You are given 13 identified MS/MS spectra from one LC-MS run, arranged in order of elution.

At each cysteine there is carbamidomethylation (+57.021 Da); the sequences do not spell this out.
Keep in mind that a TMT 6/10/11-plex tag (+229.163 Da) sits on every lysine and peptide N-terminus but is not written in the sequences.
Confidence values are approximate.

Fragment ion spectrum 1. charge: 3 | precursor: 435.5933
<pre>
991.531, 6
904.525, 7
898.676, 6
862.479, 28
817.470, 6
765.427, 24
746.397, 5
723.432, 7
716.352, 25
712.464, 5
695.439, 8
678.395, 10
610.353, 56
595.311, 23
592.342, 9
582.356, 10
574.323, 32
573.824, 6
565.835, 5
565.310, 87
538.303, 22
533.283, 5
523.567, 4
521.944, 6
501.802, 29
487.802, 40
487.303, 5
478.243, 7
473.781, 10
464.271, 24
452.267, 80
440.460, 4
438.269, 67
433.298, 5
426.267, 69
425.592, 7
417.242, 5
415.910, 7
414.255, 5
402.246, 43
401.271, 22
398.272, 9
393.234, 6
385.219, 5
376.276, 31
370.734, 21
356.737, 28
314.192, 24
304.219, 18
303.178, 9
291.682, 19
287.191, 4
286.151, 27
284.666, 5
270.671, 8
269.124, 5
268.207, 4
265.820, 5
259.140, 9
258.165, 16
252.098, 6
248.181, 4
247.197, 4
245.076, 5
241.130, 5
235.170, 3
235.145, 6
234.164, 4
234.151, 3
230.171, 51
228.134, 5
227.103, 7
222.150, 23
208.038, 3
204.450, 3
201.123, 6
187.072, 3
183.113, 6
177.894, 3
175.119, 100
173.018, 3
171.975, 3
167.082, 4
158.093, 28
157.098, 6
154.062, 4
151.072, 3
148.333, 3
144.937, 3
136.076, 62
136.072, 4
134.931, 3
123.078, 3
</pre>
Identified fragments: 175.119 = y1 | 303.178 = y2 | 402.246 = y3 | 565.310 = y4 | 678.395 = y5 | 765.427 = y6 | 862.479 = y7 | 287.191 = b1 | 222.150 = b2²⁺ | 314.192 = b4²⁺ | 370.734 = b5²⁺ | 452.267 = b6²⁺ | 501.802 = b7²⁺ | 565.835 = b8²⁺ | 158.093 = y1-NH3 | 286.151 = y2-NH3 | 385.219 = y3-NH3 | 426.267 = b2-NH3 | 610.353 = b4-NH3 | 723.432 = b5-NH3 | 183.113 = internal-SL-H2O | 201.123 = internal-SL | 228.134 = internal-VQ | 136.076 = imm. Y | 230.171 = cleaved tag
Call: GRPSLYVQR
Probability: 0.99
Other candidates: none
Backbone bonds with an ion: 8 of 8
Taxon: Homo sapiens

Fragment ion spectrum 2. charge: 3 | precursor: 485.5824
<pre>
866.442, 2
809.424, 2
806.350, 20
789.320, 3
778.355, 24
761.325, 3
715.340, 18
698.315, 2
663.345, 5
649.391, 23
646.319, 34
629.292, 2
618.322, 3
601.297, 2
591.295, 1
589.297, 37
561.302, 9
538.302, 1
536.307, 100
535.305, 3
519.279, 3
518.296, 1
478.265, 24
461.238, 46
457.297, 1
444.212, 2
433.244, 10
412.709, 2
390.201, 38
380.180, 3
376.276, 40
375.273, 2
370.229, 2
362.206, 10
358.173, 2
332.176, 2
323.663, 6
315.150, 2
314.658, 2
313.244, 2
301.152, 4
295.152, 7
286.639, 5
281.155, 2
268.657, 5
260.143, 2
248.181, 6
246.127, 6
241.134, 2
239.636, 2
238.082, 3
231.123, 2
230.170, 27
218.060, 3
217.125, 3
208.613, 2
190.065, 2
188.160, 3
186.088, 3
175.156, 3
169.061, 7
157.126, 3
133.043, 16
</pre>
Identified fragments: 376.276 = y1 | 536.307 = y2 | 268.657 = y2²⁺ | 649.391 = y3 | 809.424 = y4 | 866.442 = y5 | 390.201 = b1 | 461.238 = b2 | 589.297 = b3 | 646.319 = b4 | 806.350 = b5 | 518.296 = y2-H2O | 519.279 = y2-NH3 | 260.143 = y2-NH3²⁺ | 629.292 = b4-NH3 | 789.320 = b5-NH3 | 362.206 = a1 | 433.244 = a2 | 561.302 = a3 | 618.322 = a4 | 778.355 = a5 | 186.088 = internal-QG | 190.065 = internal-GC-CO | 218.060 = internal-GC | 133.043 = imm. C(cam) | 230.170 = cleaved tag
Call: CAQGCICK
Probability: 0.99
Other candidates: none
Backbone bonds with an ion: 7 of 7

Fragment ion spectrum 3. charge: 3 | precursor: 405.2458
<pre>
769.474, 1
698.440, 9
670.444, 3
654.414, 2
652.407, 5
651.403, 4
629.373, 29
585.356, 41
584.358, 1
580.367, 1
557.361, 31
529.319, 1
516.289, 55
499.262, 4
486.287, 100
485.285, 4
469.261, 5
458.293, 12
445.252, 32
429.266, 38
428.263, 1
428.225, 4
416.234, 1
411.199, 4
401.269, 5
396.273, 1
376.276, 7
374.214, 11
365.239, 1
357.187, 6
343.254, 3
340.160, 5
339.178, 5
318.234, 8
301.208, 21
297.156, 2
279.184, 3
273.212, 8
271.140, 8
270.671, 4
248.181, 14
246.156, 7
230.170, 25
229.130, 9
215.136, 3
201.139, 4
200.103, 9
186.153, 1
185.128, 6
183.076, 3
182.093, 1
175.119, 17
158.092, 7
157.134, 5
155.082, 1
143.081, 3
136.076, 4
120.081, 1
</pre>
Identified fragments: 175.119 = y1 | 246.156 = y2 | 374.214 = y3 | 445.252 = y4 | 516.289 = y5 | 629.373 = y6 | 301.208 = b1 | 429.266 = b2 | 486.287 = b3 | 585.356 = b4 | 698.440 = b5 | 769.474 = b6 | 158.092 = y1-NH3 | 229.130 = y2-NH3 | 357.187 = y3-NH3 | 428.225 = y4-NH3 | 499.262 = y5-NH3 | 469.261 = b3-NH3 | 273.212 = a1 | 401.269 = a2 | 458.293 = a3 | 557.361 = a4 | 670.444 = a5 | 143.081 = internal-AA | 157.134 = internal-LA-CO | 185.128 = internal-LA | 200.103 = internal-AQ | 271.140 = internal-AAQ | 230.170 = cleaved tag
Call: AQGVLAAQAR
Probability: 0.99
Other candidates: none
Backbone bonds with an ion: 9 of 9
Taxon: Homo sapiens

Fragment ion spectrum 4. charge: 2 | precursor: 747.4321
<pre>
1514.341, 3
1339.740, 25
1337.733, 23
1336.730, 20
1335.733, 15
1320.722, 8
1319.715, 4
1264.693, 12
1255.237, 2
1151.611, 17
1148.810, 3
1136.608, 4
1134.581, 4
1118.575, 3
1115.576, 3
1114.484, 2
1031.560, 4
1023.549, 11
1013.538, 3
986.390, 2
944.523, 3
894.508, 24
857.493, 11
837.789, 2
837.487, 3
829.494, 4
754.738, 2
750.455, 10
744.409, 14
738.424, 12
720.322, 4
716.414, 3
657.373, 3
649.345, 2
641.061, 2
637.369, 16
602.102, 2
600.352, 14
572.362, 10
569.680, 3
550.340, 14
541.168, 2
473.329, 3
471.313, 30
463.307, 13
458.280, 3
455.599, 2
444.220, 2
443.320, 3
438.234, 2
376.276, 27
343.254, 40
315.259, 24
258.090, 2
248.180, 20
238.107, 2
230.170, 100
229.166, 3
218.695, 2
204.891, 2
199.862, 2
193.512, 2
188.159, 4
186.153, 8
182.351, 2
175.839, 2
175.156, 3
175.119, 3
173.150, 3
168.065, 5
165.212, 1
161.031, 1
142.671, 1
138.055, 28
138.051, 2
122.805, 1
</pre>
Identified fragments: 376.276 = y1 | 463.307 = y2 | 550.340 = y3 | 637.369 = y4 | 750.455 = y5 | 837.487 = y6 | 894.508 = y7 | 1023.549 = y8 | 1151.611 = y9 | 343.254 = b1 | 471.313 = b2 | 600.352 = b3 | 657.373 = b4 | 744.409 = b5 | 857.493 = b6 | 944.523 = b7 | 1031.560 = b8 | 1134.581 = y9-NH3 | 1013.538 = b8-H2O | 315.259 = a1 | 443.320 = a2 | 572.362 = a3 | 716.414 = a5 | 829.494 = a6 | 738.424 = p-H2O²⁺ | 230.170 = cleaved tag
Call: LQEGSLSSSK
Probability: 0.99
Other candidates: none
Backbone bonds with an ion: 9 of 9
Taxon: Homo sapiens

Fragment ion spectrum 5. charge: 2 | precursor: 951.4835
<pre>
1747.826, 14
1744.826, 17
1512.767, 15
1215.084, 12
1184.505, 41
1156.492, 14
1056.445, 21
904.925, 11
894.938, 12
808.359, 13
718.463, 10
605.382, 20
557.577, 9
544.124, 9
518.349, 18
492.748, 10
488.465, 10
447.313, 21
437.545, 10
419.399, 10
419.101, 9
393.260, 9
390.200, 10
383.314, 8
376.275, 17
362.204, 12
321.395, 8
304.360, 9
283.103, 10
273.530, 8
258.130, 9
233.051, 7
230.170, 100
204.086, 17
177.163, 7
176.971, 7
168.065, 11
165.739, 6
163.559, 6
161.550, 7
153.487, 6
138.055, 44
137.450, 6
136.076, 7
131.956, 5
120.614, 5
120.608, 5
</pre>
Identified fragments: 376.275 = y1 | 447.313 = y2 | 518.349 = y3 | 605.382 = y4 | 718.463 = y5 | 1512.767 = y12 | 390.200 = b1 | 1056.445 = b7 | 1184.505 = b8 | 362.204 = a1 | 136.076 = imm. Y | 230.170 = cleaved tag
Call: CTCGQGYQLSAAK
Probability: 0.99
Other candidates: none
Backbone bonds with an ion: 7 of 12
Taxon: Homo sapiens

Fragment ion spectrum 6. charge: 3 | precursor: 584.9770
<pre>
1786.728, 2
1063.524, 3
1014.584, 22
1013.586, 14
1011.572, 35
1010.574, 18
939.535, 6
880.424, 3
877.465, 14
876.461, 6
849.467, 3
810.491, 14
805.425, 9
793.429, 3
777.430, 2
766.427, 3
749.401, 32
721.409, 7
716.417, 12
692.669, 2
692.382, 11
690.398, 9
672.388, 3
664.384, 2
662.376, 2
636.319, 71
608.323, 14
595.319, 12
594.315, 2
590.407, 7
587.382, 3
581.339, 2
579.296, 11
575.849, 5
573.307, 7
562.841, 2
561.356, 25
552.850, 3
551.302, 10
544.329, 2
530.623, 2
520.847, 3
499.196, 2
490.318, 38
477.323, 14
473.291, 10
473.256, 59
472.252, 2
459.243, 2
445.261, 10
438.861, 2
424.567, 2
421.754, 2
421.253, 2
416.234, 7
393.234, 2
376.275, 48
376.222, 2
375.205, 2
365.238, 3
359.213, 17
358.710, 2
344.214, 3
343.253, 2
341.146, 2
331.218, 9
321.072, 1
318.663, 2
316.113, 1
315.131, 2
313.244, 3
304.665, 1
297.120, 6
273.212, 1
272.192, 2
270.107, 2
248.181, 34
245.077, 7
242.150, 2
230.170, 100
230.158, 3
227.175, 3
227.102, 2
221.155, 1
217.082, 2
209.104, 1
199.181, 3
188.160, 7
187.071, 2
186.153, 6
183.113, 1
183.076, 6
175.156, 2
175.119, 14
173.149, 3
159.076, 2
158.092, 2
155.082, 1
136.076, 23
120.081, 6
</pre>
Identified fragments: 376.275 = y1 | 490.318 = y2 | 561.356 = y3 | 690.398 = y4 | 805.425 = y5 | 876.461 = y6 | 344.214 = b1 | 473.256 = b2 | 636.319 = b3 | 749.401 = b4 | 877.465 = b5 | 1063.524 = b7 | 473.291 = y2-NH3 | 544.329 = y3-NH3 | 672.388 = y4-H2O | 445.261 = a2 | 608.323 = a3 | 721.409 = a4 | 849.467 = a5 | 579.296 = p-NH3³⁺ | 159.076 = internal-AD-CO | 187.071 = internal-AD | 217.082 = internal-DE-CO | 242.150 = internal-LQ | 245.077 = internal-DE | 315.131 = internal-QAD | 316.113 = internal-ADE | 136.076 = imm. Y | 230.170 = cleaved tag
Call: NEYLQADEANK
Probability: 0.99
Other candidates: none
Backbone bonds with an ion: 10 of 10
Taxon: Homo sapiens

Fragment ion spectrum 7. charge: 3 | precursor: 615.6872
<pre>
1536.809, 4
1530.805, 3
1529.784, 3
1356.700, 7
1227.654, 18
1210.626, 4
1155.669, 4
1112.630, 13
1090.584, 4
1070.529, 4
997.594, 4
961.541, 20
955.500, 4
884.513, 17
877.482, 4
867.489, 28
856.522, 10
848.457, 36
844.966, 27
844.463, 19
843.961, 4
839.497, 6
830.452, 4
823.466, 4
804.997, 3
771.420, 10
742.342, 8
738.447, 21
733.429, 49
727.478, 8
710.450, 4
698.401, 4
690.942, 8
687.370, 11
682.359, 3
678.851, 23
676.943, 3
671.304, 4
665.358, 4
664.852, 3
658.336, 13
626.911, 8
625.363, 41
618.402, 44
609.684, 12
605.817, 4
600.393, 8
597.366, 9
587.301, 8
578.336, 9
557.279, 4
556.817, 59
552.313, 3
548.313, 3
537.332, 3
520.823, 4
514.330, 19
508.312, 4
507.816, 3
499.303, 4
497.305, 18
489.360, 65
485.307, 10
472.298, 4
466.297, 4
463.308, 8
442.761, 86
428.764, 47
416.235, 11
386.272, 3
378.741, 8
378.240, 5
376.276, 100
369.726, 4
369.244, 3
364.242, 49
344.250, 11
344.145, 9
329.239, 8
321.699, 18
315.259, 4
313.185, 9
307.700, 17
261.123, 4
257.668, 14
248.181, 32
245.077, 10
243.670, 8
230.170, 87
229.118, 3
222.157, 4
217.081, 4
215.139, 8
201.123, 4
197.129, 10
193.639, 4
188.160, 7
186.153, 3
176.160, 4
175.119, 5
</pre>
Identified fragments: 376.276 = y1 | 489.360 = y2 | 618.402 = y3 | 733.429 = y4 | 848.457 = y5 | 961.541 = y6 | 1090.584 = y7 | 386.272 = b1 | 193.639 = b1²⁺ | 514.330 = b2 | 257.668 = b2²⁺ | 321.699 = b3²⁺ | 378.240 = b4²⁺ | 884.513 = b5 | 442.761 = b5²⁺ | 997.594 = b6 | 499.303 = b6²⁺ | 1112.630 = b7 | 556.817 = b7²⁺ | 1227.654 = b8 | 1356.700 = b9 | 678.851 = b9²⁺ | 600.393 = y3-H2O | 830.452 = y5-H2O | 497.305 = b2-NH3 | 625.363 = b3-NH3 | 313.185 = b3-NH3²⁺ | 738.447 = b4-NH3 | 369.726 = b4-NH3²⁺ | 867.489 = b5-NH3 | 1210.626 = b8-NH3 | 605.817 = b8-NH3²⁺ | 856.522 = a5 | 609.684 = p-H2O³⁺ | 201.123 = internal-LD-CO | 217.081 = internal-DE-CO | 229.118 = internal-LD | 245.077 = internal-DE | 344.145 = internal-LDD | 230.170 = cleaved tag
Call: RQQLELDDELK
Probability: 0.99
Other candidates: none
Backbone bonds with an ion: 10 of 10
Taxon: Homo sapiens

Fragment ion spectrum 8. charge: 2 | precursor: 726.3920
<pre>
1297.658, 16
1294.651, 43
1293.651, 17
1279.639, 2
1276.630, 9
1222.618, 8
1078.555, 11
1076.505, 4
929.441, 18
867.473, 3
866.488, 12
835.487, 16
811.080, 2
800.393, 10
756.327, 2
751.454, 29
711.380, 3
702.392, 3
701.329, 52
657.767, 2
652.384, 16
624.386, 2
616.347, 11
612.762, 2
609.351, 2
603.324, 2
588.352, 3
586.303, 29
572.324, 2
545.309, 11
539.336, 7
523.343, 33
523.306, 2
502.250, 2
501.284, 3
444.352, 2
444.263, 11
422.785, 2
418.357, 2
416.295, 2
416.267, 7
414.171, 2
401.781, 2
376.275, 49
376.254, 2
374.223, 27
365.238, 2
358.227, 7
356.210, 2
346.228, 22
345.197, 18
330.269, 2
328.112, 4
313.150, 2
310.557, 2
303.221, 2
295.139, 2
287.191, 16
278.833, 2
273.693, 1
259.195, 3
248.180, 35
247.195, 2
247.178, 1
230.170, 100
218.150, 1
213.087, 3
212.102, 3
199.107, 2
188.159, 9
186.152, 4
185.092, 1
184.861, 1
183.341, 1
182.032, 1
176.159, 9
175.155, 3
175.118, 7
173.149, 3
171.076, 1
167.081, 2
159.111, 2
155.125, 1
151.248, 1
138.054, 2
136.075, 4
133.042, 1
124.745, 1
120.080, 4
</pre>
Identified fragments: 376.275 = y1 | 523.343 = y2 | 652.384 = y3 | 751.454 = y4 | 866.488 = y5 | 1078.555 = y7 | 287.191 = b1 | 374.223 = b2 | 586.303 = b4 | 701.329 = b5 | 800.393 = b6 | 929.441 = b7 | 1076.505 = b8 | 356.210 = b2-H2O | 259.195 = a1 | 346.228 = a2 | 167.081 = internal-SP-H2O | 185.092 = internal-SP | 213.087 = internal-PD | 328.112 = internal-PDD | 120.080 = imm. F | 230.170 = cleaved tag
Call: GSPDDVEFK
Probability: 0.99
Other candidates: none
Backbone bonds with an ion: 7 of 8

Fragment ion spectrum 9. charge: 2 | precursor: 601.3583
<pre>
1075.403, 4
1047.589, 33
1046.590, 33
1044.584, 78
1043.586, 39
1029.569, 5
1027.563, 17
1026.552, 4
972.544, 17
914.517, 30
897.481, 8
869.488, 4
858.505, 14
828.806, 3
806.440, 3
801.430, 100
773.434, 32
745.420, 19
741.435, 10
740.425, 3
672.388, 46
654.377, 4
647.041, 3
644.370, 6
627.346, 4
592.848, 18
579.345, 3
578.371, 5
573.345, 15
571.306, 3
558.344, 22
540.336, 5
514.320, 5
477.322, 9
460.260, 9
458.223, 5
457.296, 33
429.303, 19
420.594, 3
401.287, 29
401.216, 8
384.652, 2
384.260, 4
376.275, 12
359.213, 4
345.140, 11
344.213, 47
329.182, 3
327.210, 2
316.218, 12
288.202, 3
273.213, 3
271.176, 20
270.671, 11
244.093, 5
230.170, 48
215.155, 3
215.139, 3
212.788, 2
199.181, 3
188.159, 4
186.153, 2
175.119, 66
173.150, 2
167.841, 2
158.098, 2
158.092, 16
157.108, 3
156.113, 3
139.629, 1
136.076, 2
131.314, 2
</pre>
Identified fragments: 175.119 = y1 | 288.202 = y2 | 401.287 = y3 | 644.370 = y5 | 745.420 = y6 | 858.505 = y7 | 344.213 = b1 | 457.296 = b2 | 558.344 = b3 | 672.388 = b4 | 801.430 = b5 | 914.517 = b6 | 157.108 = y1-H2O | 158.092 = y1-NH3 | 271.176 = y2-NH3 | 384.260 = y3-NH3 | 627.346 = y5-NH3 | 540.336 = b3-H2O | 654.377 = b4-H2O | 897.481 = b6-NH3 | 316.218 = a1 | 429.303 = a2 | 773.434 = a5 | 592.848 = p-NH3²⁺ | 215.139 = internal-IT | 244.093 = internal-NE | 329.182 = internal-ITN | 345.140 = internal-TNE | 458.223 = internal-ITNE | 230.170 = cleaved tag
Call: NITNELLR
Probability: 0.99
Other candidates: none
Backbone bonds with an ion: 7 of 7
Taxon: Homo sapiens

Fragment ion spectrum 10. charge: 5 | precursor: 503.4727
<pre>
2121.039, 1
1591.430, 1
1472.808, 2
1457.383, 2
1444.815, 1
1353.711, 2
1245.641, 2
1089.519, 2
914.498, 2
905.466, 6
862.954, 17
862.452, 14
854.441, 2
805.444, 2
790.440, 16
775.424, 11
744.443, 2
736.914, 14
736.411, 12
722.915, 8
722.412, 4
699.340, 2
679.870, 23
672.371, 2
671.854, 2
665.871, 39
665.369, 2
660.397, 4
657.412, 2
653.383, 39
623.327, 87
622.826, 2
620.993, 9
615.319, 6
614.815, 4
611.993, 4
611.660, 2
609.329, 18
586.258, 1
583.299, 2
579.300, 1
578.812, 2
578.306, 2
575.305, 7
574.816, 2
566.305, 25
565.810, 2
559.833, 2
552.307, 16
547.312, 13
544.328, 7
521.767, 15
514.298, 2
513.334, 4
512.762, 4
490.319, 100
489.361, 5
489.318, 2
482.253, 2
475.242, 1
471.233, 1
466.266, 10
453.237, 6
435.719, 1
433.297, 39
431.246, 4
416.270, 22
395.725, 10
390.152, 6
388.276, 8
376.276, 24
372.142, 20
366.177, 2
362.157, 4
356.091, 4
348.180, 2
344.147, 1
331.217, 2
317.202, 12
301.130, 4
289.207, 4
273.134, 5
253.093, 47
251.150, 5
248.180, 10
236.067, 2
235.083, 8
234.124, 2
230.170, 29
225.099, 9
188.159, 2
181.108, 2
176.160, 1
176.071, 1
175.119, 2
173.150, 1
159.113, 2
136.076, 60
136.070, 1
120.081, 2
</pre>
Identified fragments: 376.276 = y1 | 433.297 = y2 | 490.319 = y3 | 653.383 = y4 | 790.440 = y5 | 395.725 = y5²⁺ | 905.466 = y6 | 453.237 = y6²⁺ | 521.767 = y7²⁺ | 348.180 = y7³⁺ | 578.306 = y8²⁺ | 317.202 = b1 | 416.270 = b2 | 547.312 = b3 | 660.397 = b4 | 775.424 = b5 | 466.266 = b6²⁺ | 566.305 = b8²⁺ | 1245.641 = b9 | 623.327 = b9²⁺ | 679.870 = b10²⁺ | 736.411 = b11²⁺ | 862.452 = b13²⁺ | 575.305 = b13³⁺ | 620.993 = b14³⁺ | 512.762 = y7-H2O²⁺ | 914.498 = b6-NH3 | 614.815 = b9-NH3²⁺ | 2121.039 = b17-NH3 | 289.207 = a1 | 388.276 = a2 | 225.099 = internal-HD-CO | 251.150 = internal-LH | 253.093 = internal-HD | 273.134 = internal-HY-CO | 301.130 = internal-HY | 366.177 = internal-LHD | 390.152 = internal-HDH | 471.233 = internal-RAEN | 136.076 = imm. Y | 230.170 = cleaved tag | 578.812 = y8²⁺ M+1 | 615.319 = b9-NH3²⁺ M+1 | 736.914 = b11²⁺ M+1 | 862.954 = b13²⁺ M+1
Call: SVMLDRAENLLHDHYGGK
Probability: 0.99
Other candidates: none
Backbone bonds with an ion: 16 of 17
Taxon: Homo sapiens

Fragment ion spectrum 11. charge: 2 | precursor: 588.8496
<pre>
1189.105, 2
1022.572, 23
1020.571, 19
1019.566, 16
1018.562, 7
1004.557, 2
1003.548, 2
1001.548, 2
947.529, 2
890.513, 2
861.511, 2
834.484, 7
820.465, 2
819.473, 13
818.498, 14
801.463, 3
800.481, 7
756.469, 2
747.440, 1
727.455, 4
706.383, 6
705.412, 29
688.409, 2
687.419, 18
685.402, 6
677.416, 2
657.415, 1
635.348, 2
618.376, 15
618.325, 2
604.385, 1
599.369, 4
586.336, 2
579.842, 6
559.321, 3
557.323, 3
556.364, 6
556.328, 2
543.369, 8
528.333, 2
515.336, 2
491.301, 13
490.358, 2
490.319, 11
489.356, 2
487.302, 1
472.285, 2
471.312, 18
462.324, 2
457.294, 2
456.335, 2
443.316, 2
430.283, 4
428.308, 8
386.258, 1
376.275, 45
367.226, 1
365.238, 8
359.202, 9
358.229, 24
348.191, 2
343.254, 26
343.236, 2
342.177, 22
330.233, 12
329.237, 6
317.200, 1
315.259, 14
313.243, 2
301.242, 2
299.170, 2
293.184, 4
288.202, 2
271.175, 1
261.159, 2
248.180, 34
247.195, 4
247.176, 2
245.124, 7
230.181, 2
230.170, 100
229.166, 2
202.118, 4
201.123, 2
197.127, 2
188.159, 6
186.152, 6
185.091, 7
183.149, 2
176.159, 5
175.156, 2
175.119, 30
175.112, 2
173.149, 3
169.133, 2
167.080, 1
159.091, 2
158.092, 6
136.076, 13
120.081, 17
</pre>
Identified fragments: 175.119 = y1 | 359.202 = y3 | 472.285 = y4 | 559.321 = y5 | 706.383 = y6 | 819.473 = y7 | 358.229 = b1 | 471.312 = b2 | 618.376 = b3 | 705.412 = b4 | 818.498 = b5 | 158.092 = y1-NH3 | 245.124 = y2-NH3 | 342.177 = y3-NH3 | 800.481 = b5-H2O | 801.463 = b5-NH3 | 330.233 = a1 | 443.316 = a2 | 677.416 = a4 | 579.842 = p-H2O²⁺ | 348.191 = internal-LFS | 120.081 = imm. F | 230.170 = cleaved tag
Call: QLFSLPSR
Probability: 0.99
Other candidates: none
Backbone bonds with an ion: 6 of 7
Taxon: Homo sapiens
Probable second peptide in the scan: SLIPSYIR, charge 2, m/z 589.36; its peaks: 288.202 = y2 | 430.283 = b2 | 543.369 = b3 | 635.348 = y5 | 727.455 = b5 | 890.513 = b6

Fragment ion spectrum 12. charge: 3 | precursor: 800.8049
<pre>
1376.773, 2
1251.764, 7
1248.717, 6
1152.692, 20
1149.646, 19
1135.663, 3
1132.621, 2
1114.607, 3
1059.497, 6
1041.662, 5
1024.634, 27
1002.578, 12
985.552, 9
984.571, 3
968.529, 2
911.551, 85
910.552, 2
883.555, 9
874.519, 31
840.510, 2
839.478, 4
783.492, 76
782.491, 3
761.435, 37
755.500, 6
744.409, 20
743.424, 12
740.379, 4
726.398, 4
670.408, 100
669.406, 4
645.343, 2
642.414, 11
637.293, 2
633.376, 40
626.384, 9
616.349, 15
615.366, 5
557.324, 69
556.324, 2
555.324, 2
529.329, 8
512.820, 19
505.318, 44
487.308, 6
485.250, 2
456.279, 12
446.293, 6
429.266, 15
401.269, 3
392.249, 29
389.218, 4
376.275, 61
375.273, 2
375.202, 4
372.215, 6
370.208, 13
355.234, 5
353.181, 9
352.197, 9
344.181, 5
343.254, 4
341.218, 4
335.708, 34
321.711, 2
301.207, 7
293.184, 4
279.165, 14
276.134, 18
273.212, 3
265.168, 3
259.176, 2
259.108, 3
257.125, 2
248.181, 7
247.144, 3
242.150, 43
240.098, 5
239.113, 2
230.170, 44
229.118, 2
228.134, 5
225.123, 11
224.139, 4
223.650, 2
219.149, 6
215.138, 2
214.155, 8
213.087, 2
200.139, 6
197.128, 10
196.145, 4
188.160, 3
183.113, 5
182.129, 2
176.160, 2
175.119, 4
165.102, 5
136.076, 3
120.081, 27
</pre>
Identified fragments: 376.275 = y1 | 505.318 = y2 | 633.376 = y3 | 761.435 = y4 | 874.519 = y5 | 1002.578 = y6 | 1149.646 = y7 | 1248.717 = y8 | 1376.773 = y9 | 301.207 = b1 | 429.266 = b2 | 557.324 = b3 | 670.408 = b4 | 783.492 = b5 | 911.551 = b6 | 1024.634 = b7 | 1152.692 = b8 | 1251.764 = b9 | 487.308 = y2-H2O | 615.366 = y3-H2O | 616.349 = y3-NH3 | 743.424 = y4-H2O | 744.409 = y4-NH3 | 372.215 = y4-H2O²⁺ | 984.571 = y6-H2O | 985.552 = y6-NH3 | 1132.621 = y7-NH3 | 1135.663 = b8-NH3 | 273.212 = a1 | 401.269 = a2 | 529.329 = a3 | 642.414 = a4 | 755.500 = a5 | 883.555 = a6 | 200.139 = internal-QV-CO | 214.155 = internal-QL-CO | 219.149 = internal-VF-CO | 228.134 = internal-QV | 242.150 = internal-QL | 247.144 = internal-VF | 257.125 = internal-QQ | 276.134 = internal-FQ | 341.218 = internal-LQV | 355.234 = internal-QLL | 370.208 = internal-QQL | 375.202 = internal-QVF | 389.218 = internal-FQL | 120.081 = imm. F | 230.170 = cleaved tag
Call: AQQLLQLQVFQLQQEK
Probability: 0.99
Other candidates: none
Backbone bonds with an ion: 15 of 15
Taxon: Homo sapiens

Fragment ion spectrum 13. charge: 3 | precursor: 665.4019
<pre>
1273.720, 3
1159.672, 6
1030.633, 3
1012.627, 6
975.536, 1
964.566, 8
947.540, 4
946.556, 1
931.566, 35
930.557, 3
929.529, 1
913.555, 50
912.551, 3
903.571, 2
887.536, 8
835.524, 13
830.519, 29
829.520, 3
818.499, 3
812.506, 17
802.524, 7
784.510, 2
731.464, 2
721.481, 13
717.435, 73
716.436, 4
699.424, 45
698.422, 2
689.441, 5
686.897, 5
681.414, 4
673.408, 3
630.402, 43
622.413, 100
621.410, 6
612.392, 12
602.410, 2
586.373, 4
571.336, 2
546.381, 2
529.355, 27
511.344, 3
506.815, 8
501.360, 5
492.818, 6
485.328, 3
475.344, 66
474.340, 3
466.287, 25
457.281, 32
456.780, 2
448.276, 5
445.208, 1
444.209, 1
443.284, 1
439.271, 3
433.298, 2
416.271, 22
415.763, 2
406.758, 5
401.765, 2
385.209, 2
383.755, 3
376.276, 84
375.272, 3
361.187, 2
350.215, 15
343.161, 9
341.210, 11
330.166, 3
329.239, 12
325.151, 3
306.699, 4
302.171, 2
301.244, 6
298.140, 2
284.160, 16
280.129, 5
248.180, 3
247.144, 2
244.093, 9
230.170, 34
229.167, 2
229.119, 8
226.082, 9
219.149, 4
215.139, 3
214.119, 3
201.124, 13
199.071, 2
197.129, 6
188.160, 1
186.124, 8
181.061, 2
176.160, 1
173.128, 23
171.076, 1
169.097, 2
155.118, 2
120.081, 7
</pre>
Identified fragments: 376.276 = y1 | 475.344 = y2 | 622.413 = y3 | 721.481 = y4 | 835.524 = y5 | 964.566 = y6 | 329.239 = b1 | 416.271 = b2 | 529.355 = b3 | 630.402 = b4 | 717.435 = b5 | 830.519 = b6 | 931.566 = b7 | 1030.633 = b8 | 1159.672 = b9 | 1273.720 = b10 | 818.499 = y5-NH3 | 946.556 = y6-H2O | 947.540 = y6-NH3 | 511.344 = b3-H2O | 612.392 = b4-H2O | 699.424 = b5-H2O | 812.506 = b6-H2O | 913.555 = b7-H2O | 1012.627 = b8-H2O | 301.244 = a1 | 501.360 = a3 | 602.410 = a4 | 689.441 = a5 | 802.524 = a6 | 903.571 = a7 | 173.128 = internal-SI-CO | 186.124 = internal-NV-CO | 197.129 = internal-IT-H2O | 201.124 = internal-SI | 214.119 = internal-NV | 215.139 = internal-IT | 219.149 = internal-VF-CO | 226.082 = internal-EN-H2O | 229.119 = internal-VE | 244.093 = internal-EN | 247.144 = internal-VF | 284.160 = internal-SIT-H2O | 302.171 = internal-SIT | 325.151 = internal-VEN-H2O | 330.166 = internal-TVE | 343.161 = internal-VEN | 361.187 = internal-NVF | 444.209 = internal-TVEN | 120.081 = imm. F | 230.170 = cleaved tag
Call: VSITSITVENVFVK
Probability: 0.99
Other candidates: none
Backbone bonds with an ion: 13 of 13
Taxon: Homo sapiens

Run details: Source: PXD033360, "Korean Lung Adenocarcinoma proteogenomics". Material from Homo sapiens was analysed. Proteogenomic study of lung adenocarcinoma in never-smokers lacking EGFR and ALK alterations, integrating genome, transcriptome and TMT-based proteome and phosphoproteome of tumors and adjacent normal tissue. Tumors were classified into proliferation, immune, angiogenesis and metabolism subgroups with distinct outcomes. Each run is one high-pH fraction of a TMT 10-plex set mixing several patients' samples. Experimental condition: material: lung tissue; clinical group: never-smoker lung adenocarcinoma without EGFR or ALK alteration; extract: tryptic peptides, high-pH reversed-phase fraction, global proteome; fraction: 21. Protein digestion was performed with trypsin. Setup: Q Exactive, HCD.